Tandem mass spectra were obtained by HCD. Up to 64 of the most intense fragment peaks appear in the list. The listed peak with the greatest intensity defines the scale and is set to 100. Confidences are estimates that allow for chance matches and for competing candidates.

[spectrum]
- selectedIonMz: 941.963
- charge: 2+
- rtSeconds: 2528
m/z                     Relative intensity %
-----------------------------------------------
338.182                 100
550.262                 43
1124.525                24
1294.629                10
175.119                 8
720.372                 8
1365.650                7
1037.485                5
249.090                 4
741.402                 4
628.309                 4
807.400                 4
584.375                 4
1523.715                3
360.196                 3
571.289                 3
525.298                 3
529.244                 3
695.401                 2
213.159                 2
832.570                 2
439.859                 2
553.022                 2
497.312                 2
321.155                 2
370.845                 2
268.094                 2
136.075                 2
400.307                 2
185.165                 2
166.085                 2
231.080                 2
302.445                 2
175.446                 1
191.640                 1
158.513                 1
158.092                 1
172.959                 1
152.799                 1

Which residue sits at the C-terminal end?
Arginine (R)

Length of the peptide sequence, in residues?
Residue count: 18.

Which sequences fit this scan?
- LVM[+15.9949]TGAGISTESGIPDYR (confident, 99%)

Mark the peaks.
{"y2": 338.18, "y4": 550.26, "y10": 1124.53, "y12": 1294.63, "y1": 175.12, "y6": 720.37, "y13": 1365.65, "y9": 1037.49, "int. M[+15.9949]T": 249.09, "b8-H2O": 741.40, "b7-H2O": 628.31, "y7": 807.40, "b3": 360.20, "b6-H2O": 571.29, "b2": 213.16, "y2-NH3": 321.16, "imm Y": 136.08, "a2": 185.17, "int. M[+15.9949]T-H2O": 231.08, "y1-NH3": 158.09}

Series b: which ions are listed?
b2 and b3.

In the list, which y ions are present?
y1, y2, y4, y6, y7, y9, y10, y12 and y13.

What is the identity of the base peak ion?
The m/z 338.182 peak is y2, meaning the last 2 residues (YR), charge 1+.